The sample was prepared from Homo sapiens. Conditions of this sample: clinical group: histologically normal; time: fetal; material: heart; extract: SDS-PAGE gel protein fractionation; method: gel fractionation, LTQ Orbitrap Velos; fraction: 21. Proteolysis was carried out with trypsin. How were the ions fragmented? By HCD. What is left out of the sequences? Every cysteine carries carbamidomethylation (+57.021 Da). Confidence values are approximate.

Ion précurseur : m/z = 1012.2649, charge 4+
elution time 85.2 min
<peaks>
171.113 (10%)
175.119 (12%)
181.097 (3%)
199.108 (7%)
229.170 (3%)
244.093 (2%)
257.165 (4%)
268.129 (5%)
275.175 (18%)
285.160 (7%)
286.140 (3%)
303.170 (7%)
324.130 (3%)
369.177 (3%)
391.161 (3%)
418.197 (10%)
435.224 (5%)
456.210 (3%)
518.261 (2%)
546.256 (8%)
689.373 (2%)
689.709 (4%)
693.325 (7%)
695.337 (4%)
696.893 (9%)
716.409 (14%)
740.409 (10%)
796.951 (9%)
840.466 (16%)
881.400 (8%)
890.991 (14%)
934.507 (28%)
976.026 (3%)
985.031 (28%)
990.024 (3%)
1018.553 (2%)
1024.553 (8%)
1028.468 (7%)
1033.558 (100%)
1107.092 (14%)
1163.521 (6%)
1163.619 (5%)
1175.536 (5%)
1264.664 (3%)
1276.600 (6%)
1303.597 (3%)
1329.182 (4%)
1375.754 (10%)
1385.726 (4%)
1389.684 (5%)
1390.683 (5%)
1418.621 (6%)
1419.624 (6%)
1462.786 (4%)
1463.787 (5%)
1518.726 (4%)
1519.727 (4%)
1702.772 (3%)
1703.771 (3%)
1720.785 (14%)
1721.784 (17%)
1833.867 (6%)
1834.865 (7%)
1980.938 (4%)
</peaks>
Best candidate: [+42.0106]-LFDQFFGEHLLESDLFPTSTSLSPFYLRPPSFLR [99%]
Mods: acetylation on the N-terminus | Monoisotopic mass: 4045.0302 Da | Matched intensity: 88% | Taxon: Homo sapiens | Observed mass: 4045.030 Da | Residues whose order the peaks leave open: L1-F2, F6-H9, S13-D14, P24-R28, P29-L33
Annotation: 171.113 internal-PT-CO, 175.119 y1, 181.097 internal-PT-H2O, 199.108 internal-PT, 244.093 internal-DQ, 268.129 internal-PTS-H2O, 275.175 a2, 285.160 b2-H2O, 286.140 internal-PTS, 303.170 b2, 324.130 internal-GEH, 391.161 internal-FDQ, 418.197 b3, 518.261 a4, 546.256 b4, 689.373 y18+++, 689.709 y18+++ 13C, 693.325 b5, 696.893 y11++, 716.409 y6, 740.409 y12++, 796.951 y13++, 840.466 y14++, 890.991 y15++, 934.507 y16++, 976.026 y17-H2O++, 985.031 y17++, 1024.553 y18-H2O++, 1033.558 y18++, 1107.092 y19++, 1163.521 b9, 1264.664 y22++, 1276.600 b10, 1329.182 y23++, 1375.754 y11-NH3, 1385.726 y24++, 1389.684 b11, 1390.683 b11 13C, 1462.786 y12-NH3, 1463.787 y12-NH3 13C, 1518.726 b12, 1519.727 b12 13C, 1702.772 b14-H2O, 1703.771 b14-NH3, 1720.785 b14, 1721.784 b14 13C, 1833.867 b15, 1834.865 b15 13C, 1980.938 b16